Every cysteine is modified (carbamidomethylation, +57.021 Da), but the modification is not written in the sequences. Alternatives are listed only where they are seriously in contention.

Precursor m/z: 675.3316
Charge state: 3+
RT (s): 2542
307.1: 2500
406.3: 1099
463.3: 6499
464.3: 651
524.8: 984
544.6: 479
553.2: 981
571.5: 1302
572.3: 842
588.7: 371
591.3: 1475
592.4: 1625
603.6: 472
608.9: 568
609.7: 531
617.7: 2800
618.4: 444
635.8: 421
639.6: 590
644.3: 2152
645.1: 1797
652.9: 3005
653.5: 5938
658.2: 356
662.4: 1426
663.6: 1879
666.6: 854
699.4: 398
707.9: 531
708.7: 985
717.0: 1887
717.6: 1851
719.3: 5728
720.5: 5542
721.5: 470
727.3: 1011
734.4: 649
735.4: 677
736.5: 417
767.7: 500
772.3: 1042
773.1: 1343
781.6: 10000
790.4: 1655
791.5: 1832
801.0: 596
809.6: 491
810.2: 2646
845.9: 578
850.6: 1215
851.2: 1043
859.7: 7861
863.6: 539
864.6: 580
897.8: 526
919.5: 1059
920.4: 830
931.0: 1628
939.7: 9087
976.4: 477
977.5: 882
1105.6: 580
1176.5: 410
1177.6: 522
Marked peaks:
  307.1 y2
  406.3 y3
  463.3 y4
  464.3 y4 iso1
  524.8 y10 2+
  553.2 b9 2+ or b5-H2O
  571.5 b5
  591.3 y5
  608.9 b10-H2O 2+
  617.7 b10 2+
  644.3 y6-H2O or b11-H2O 2+
  653.5 b11 2+
  662.4 y6
  717.6 b13 2+
  719.3 y7
  727.3 y13 2+
  734.4 b6
  772.3 y8-H2O or b14-H2O 2+
  781.6 b14 2+
  790.4 y8
  801.0 b15-H2O 2+
  810.2 b15 2+
  850.6 b16-H2O 2+
  859.7 b16 2+
  863.6 b7
  919.5 y9
  939.7 b17 2+
  976.4 b8
  1105.6 b9
Top hit: KTQNVYELQ[Deamidated]EAGAQGVCK (prob. 0.80) or KTQN[Deamidated]VYELQEAGAQGVCK (prob. 0.10) or KTQ[Deamidated]NVYELQEAGAQGVCK (prob. 0.10)

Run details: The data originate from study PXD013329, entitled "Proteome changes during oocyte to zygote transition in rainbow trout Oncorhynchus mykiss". The sample was prepared from Oncorhynchus mykiss. Experimental condition: material: egg; extract: 1% SDS lysate, in-gel trypsin digest. Peptides were produced with trypsin as the protease. The mass spectrometer used was LTQ Orbitrap Elite, with CID as the fragmentation method. Fragment tolerance: 0.5 m/z.